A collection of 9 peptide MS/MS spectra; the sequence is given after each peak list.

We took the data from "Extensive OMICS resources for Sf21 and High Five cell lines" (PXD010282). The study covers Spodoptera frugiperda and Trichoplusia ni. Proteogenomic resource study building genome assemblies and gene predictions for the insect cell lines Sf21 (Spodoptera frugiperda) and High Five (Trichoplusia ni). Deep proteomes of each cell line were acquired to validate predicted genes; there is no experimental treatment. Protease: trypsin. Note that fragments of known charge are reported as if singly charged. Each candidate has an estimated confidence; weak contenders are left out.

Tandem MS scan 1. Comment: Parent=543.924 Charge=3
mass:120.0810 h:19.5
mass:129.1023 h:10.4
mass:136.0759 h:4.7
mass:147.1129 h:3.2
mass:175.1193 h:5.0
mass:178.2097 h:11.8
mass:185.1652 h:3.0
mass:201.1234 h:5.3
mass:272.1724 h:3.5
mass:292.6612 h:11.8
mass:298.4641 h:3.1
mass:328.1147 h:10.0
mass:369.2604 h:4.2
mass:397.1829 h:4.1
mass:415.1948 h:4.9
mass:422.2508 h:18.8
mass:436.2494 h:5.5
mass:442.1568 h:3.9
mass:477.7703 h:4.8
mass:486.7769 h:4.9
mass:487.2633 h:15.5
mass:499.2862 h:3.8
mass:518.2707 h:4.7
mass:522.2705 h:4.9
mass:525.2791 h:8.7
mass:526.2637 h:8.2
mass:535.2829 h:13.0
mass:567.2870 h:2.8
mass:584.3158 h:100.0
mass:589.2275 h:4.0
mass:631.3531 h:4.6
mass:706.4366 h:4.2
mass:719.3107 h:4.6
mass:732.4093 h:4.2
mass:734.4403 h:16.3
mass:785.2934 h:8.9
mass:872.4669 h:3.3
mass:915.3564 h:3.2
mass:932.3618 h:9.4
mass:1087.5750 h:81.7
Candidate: EVDPDDNFLPPSQR selected as M+1 - 0.90
Molecular formula: C70H105N19O26
Bonds covered: 5 of 13
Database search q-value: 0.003
Ion assignments:
y5 584.3158
imm. F 120.0810
y4 487.2633
y5^2+ 292.6612
internal DPD 328.1147
b8 932.3618
b7 785.2934
a2 201.1234
y1 175.1193
internal PDDNF 589.2275
internal PDDN 442.1568
y5-NH3 567.2870

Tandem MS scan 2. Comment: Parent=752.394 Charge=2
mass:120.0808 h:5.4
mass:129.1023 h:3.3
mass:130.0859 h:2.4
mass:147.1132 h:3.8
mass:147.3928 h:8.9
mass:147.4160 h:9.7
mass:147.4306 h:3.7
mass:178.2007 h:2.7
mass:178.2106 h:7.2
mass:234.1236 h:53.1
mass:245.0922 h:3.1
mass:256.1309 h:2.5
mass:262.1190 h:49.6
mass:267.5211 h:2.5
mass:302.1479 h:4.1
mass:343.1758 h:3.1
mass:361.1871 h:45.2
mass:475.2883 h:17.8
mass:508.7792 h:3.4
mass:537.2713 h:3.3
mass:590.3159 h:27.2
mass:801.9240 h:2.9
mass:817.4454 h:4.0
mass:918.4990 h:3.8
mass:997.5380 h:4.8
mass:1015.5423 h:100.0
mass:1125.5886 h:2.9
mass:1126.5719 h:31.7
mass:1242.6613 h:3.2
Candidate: NFVQPTNIN[+0.9840]NTLK - 0.95
Molecular formula: C66H106N18O22
Bonds covered: 8 of 12
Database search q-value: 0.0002
Source protein: Chromodomain-helicase-DNA-binding protein 7 (LOC113501251, A0A7E5WBN9)
Species: Trichoplusia ni
Ion assignments:
y9 1015.5423
a2 234.1236
b2 262.1190
b3 361.1871
y10-NH3 1126.5719
y5 590.3159
y4 475.2883
imm. F 120.0808
y9-H2O 997.5380
y7 817.4454
y1 147.1132
y8 918.4990
y1-H2O 129.1023
y11 1242.6613
b2-NH3 245.0922
b3-H2O 343.1758
y10-H2O 1125.5886
y1-NH3 130.0859

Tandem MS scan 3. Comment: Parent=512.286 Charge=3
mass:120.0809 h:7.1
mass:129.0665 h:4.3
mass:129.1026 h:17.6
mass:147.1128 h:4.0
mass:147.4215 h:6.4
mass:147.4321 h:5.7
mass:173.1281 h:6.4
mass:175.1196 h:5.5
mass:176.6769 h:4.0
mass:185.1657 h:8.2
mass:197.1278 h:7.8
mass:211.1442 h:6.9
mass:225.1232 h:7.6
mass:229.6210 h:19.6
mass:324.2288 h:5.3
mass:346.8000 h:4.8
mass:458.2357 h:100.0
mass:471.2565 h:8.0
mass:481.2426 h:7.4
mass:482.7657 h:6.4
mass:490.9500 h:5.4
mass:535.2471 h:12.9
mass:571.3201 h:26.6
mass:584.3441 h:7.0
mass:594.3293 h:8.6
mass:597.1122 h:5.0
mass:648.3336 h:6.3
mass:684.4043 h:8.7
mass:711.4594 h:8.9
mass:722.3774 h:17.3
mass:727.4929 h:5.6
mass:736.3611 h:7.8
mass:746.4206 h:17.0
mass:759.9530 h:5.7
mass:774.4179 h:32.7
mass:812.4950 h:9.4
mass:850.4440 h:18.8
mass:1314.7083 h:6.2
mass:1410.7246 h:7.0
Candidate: LHTELQQLLPGER selected as M+1 - 0.99
Molecular formula: C67H112N20O21
Bonds covered: 7 of 12
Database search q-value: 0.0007
Ion assignments:
y4 458.2357
y5 571.3201
y4^2+ 229.6210
b7 850.4440
b6 722.3774
y6 684.4043
b5 594.3293
b4 481.2426
internal LP 211.1442
y1 175.1196
internal LLP 324.2288

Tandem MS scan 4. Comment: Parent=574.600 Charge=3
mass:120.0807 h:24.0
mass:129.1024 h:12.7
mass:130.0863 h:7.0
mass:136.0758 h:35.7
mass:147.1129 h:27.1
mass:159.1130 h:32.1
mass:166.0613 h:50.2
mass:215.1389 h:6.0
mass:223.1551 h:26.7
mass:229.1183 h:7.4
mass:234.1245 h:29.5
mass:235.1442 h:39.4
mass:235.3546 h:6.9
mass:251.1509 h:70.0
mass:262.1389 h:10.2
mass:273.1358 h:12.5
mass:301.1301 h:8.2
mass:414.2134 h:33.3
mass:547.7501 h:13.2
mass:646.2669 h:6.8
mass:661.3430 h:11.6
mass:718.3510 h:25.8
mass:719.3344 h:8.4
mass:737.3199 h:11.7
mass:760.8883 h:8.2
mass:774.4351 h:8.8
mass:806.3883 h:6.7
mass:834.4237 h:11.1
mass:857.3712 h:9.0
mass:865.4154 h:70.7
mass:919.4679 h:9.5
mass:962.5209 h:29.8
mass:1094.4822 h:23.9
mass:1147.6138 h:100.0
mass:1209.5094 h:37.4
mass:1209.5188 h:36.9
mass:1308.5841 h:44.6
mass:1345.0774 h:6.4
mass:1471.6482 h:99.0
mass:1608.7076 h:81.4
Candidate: IHYVDGGDFGNREDK - 0.99
Molecular formula: C74H108N22O26
Bonds covered: 9 of 14
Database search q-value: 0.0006
Termini: one end was not made by the enzyme
Ion assignments:
y13 1471.6482
y14 1608.7076
y7 865.4154
b2 251.1509
y12 1308.5841
y11 1209.5094
imm. Y 136.0758
b3 414.2134
y1 147.1129
a2 223.1551
y6 718.3510
imm. F 120.0807
y10 1094.4822
y10^2+ 547.7501
y1-H2O 129.1024
internal HY-CO 273.1358
y2 262.1389
b8 857.3712
internal HY 301.1301
y1-NH3 130.0863

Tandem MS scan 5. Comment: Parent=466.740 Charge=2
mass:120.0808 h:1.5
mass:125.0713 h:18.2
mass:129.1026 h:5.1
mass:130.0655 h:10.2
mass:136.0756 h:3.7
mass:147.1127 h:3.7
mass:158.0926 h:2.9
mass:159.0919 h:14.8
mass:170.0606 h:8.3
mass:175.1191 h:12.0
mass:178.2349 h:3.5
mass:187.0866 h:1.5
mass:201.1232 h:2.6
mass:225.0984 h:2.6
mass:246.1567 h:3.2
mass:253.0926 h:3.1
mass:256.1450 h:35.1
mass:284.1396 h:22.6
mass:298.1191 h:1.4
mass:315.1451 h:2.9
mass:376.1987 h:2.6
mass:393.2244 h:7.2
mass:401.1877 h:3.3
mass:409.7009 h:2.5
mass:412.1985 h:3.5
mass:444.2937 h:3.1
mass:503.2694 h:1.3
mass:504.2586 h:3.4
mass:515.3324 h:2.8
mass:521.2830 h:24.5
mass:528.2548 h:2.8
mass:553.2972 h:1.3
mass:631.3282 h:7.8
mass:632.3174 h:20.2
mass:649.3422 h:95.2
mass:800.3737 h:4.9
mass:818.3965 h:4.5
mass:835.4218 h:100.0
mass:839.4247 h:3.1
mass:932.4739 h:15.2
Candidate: PWQQFAR - 0.99
Molecular formula: C44H61N13O10
Bonds covered: 6 of 6
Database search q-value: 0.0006
Source protein: Uncharacterized protein C05D11.1-like (LOC113501061, A0A7E5WAX2)
Species: Trichoplusia ni
Ion assignments:
y6 835.4218
y5 649.3422
a2 256.1450
y4 521.2830
b2 284.1396
y5-NH3 632.3174
precursor 932.4739
imm. W 159.0919
y1 175.1191
y3 393.2244
y6-NH3 818.3965
b3 412.1985
y4-NH3 504.2586
y2 246.1567
y1-NH3 158.0926
internal WQ 315.1451
y3-NH3 376.1987
y6-NH3^2+ 409.7009
imm. F 120.0808
y4-H2O 503.2694

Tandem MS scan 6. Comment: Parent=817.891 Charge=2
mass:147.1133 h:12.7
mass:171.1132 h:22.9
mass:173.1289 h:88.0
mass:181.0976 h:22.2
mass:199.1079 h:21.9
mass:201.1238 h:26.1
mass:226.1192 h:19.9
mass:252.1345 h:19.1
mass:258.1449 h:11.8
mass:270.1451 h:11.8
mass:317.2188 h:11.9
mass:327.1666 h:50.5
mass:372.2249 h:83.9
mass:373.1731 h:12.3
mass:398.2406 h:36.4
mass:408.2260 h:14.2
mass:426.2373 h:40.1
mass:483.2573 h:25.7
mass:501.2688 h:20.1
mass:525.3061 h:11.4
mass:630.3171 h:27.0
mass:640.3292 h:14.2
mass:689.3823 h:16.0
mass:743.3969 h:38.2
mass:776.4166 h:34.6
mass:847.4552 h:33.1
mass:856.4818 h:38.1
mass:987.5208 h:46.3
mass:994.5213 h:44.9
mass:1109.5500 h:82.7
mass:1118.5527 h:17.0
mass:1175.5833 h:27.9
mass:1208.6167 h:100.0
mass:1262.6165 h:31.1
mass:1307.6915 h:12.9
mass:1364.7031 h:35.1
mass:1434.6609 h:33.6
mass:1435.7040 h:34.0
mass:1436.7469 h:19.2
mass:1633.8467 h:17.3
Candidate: SLGDSGMMLLEEPQK - 0.99
Molecular formula: C68H115N17O25S2
Bonds covered: 12 of 14
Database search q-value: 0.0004
Source protein: Fatty acid synthase (LOC113498344, A0A7E5W0P0)
Species: Trichoplusia ni
Termini: one end was not made by the enzyme
Ion assignments:
a2 173.1289
y3 372.2249
y8 987.5208
y6 743.3969
y7 856.4818
y13 1434.6609
y11 1262.6165
y10 1175.5833
y5 630.3171
b2 201.1238
y4-H2O 483.2573
internal LG 171.1132
y4 501.2688
internal PQ 226.1192
y9 1118.5527
y1 147.1133
b4 373.1731
b3 258.1449

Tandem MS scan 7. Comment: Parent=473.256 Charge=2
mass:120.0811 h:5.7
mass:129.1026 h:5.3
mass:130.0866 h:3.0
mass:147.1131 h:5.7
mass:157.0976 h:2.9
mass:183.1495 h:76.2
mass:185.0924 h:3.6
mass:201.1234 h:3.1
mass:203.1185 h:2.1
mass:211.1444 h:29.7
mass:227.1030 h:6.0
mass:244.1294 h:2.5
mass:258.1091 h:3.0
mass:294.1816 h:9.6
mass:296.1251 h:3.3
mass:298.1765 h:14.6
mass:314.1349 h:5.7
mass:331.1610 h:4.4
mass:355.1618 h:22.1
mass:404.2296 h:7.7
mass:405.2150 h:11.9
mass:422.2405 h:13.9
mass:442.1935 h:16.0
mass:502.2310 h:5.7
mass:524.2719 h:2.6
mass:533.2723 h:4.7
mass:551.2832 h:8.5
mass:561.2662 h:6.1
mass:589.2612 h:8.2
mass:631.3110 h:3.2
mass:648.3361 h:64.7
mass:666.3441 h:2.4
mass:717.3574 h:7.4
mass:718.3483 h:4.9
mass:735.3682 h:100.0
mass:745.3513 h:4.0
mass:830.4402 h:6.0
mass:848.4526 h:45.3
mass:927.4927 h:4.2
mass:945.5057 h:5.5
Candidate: PLSPEQFK - 0.99
Molecular formula: C44H68N10O13
Bonds covered: 7 of 7
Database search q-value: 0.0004
Termini: one end was not made by the enzyme
Ion assignments:
y6 735.3682
a2 183.1495
y5 648.3361
y7 848.4526
b2 211.1444
internal PEQ 355.1618
internal SPEQ 442.1935
b3 298.1765
y3 422.2405
y3-NH3 405.2150
y2 294.1816
y4 551.2832
y3-H2O 404.2296
y6-H2O 717.3574
y7-H2O 830.4402
internal PE 227.1030
internal PEQF 502.2310
y1 147.1131
internal SPE 314.1349
imm. F 120.0811
precursor 945.5057
y1-H2O 129.1026
y6-NH3 718.3483
y4-H2O 533.2723
internal SP 185.0924
internal SPE-H2O 296.1251
y5-NH3 631.3110
internal LS 201.1234
internal EQ 258.1091
y1-NH3 130.0866
internal SP-CO 157.0976
b5 524.2719

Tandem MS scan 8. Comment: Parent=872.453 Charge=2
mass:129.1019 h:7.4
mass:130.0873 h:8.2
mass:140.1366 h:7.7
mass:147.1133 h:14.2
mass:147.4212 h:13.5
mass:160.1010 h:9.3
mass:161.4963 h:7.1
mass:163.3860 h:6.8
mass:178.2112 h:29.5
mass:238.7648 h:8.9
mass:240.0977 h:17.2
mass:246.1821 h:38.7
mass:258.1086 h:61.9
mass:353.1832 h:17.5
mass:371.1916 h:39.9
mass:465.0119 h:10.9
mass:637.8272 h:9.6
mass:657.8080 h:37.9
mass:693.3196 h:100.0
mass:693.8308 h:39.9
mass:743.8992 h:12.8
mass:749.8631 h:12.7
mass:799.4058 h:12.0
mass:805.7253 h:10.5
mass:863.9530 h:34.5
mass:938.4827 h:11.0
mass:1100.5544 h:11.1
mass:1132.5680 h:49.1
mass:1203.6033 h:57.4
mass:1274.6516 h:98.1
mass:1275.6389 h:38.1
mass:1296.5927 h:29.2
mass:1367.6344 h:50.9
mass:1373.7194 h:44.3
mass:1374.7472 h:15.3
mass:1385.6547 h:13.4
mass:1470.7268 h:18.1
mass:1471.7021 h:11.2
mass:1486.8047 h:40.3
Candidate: EQLVAAGHEQTQAIVK with a sodium ion in place of a proton (+21.982 Da); the site is not settled - 0.90
Source protein: Spectrin alpha chain isoform X1 (LOC113494614, A0A7E5VKL6)
Species: Trichoplusia ni
Ion assignments:
b13^2+ 693.3196
y12 1274.6516
b2 258.1086
y11 1203.6033
b13-H2O 1367.6344
y10 1132.5680
y13 1373.7194
y14 1486.8047
b3 371.1916
y2 246.1821
b12^2+ 657.8080
precursor-NH3^2+ 863.9530
b12-H2O 1296.5927
b3-H2O 353.1832
b2-H2O 240.0977
y1 147.1133
b13 1385.6547
y14^2+ 743.8992
b14^2+ 749.8631
b15^2+ 799.4058
y8 938.4827
y12^2+ 637.8272
y1-NH3 130.0873
y1-H2O 129.1019

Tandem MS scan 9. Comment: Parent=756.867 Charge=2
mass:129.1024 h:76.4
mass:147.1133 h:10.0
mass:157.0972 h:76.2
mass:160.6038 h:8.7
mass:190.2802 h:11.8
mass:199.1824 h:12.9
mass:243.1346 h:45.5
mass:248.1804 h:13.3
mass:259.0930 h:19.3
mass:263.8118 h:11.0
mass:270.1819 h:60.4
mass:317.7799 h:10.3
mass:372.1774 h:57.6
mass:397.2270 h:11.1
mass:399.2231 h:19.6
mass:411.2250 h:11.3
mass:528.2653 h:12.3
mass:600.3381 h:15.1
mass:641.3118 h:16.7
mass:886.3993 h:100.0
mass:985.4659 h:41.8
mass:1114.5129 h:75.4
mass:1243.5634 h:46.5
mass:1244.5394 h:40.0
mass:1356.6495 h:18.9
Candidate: [+43.0058]-ILEEVMNTETYK - 0.85; none of these - 0.15
Molecular formula: C65H105N15O24S
Bonds covered: 8 of 11
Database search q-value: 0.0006
Ion assignments:
y7 886.3993
a1 129.1024
b1 157.0972
y9 1114.5129
b2 270.1819
internal LEE 372.1774
y10 1243.5634
internal LE 243.1346
y8 985.4659
b3 399.2231
internal EE 259.0930
y11 1356.6495
y5 641.3118
b4 528.2653
y3 411.2250
y1 147.1133